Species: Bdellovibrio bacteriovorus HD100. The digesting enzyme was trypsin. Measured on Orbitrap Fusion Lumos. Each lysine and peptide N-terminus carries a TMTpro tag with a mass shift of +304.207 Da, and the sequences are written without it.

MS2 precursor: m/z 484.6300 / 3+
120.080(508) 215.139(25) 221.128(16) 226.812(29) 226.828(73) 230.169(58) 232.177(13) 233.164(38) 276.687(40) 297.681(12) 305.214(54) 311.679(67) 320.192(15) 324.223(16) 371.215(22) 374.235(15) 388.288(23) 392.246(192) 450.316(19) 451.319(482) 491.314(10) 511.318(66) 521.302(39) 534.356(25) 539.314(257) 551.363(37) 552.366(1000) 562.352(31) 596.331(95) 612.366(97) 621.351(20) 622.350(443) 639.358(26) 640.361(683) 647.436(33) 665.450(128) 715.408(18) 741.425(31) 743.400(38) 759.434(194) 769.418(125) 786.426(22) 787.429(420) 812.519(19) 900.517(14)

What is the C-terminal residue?
The residue is lysine (K).

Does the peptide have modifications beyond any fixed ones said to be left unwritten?
No modifications to list.

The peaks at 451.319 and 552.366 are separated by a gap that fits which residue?
Peak-to-peak difference 101.047; matches threonine (T), residue mass 101.048.

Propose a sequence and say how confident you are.
SFTFITK (firm, 99%)

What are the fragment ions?
120.080 = imm F, 215.139 = int(IT), 276.687 = y2^2, 305.214 = whole tag, 324.223 = y3-18^2, 392.246 = b1, 451.319 = y1, 511.318 = a2, 521.302 = b2-18, 534.356 = y2-18, 539.314 = b2, 552.366 = y2, 612.366 = a3, 622.350 = b3-18, 640.361 = b3, 647.436 = y3-18, 665.450 = y3, 759.434 = a4, 769.418 = b4-18, 787.429 = b4, 812.519 = y4, 900.517 = b5

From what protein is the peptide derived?
Large ribosomal subunit protein uL11 (rplK, P62432), residues 65 to 71.

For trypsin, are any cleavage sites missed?
Missed sites: 0.

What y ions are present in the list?
y1, y2, y3 and y4.

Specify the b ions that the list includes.
b1, b2, b3, b4 and b5.